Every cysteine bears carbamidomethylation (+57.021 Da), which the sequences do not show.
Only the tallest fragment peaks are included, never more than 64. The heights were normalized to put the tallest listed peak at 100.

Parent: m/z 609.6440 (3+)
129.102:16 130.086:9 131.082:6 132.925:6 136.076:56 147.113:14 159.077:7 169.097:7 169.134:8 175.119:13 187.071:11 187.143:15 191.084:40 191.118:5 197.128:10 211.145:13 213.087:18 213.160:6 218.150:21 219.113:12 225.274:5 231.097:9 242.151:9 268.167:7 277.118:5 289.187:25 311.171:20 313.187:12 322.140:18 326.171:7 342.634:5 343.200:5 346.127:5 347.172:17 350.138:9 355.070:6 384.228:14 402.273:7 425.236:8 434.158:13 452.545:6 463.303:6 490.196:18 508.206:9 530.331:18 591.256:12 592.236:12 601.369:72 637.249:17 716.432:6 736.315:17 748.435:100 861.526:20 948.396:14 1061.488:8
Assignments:
147.113 → y1 +K
218.150 → y2 +A
289.187 → y3 +A
402.273 → y4 +L
530.331 → y5 +Q
601.369 → y6 +A
748.435 → y7 +F
861.526 → y8 +L
159.077 → b2 +TG
322.140 → b3 +Y
508.206 → b5 +AD
637.249 → b6 +E
736.315 → b7 +V
129.102 → y1-H2O
130.086 → y1-NH3
490.196 → b5-H2O
948.396 → b9-H2O
1061.488 → b10-H2O
131.082 → a2
187.071 → int. AD
191.118 → int. FA-CO
213.087 → int. ET-H2O
219.113 → int. FA
231.097 → int. ET
242.151 → int. QL
313.187 → int. AQL
347.172 → int. FAQ
350.138 → int. YAD
384.228 → int. AQLA
136.076 → imm(Y)
Best match: TGYADEVETLFAQLAAK
Certainty: 0.99
Other possibilities: none close
PTMs: none | Chemical formula: C82H127N19O28 | Calculated mass: 1825.9098 Da | Protein match: Coproheme decarboxylase (cld, A0ABY3YWL2) | Residues: 45-61 | Species: Streptomyces rimosus

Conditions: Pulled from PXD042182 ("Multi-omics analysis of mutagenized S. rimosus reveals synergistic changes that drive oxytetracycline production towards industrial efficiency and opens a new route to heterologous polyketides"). organism=Streptomyces rimosus subsp. rimosus. Recorded for this sample: material: cells. Digestion enzyme: trypsin. Instrument for these spectra: Q Exactive HF. Where isotope peaks gave a fragment's charge, it was converted to its singly charged m/z.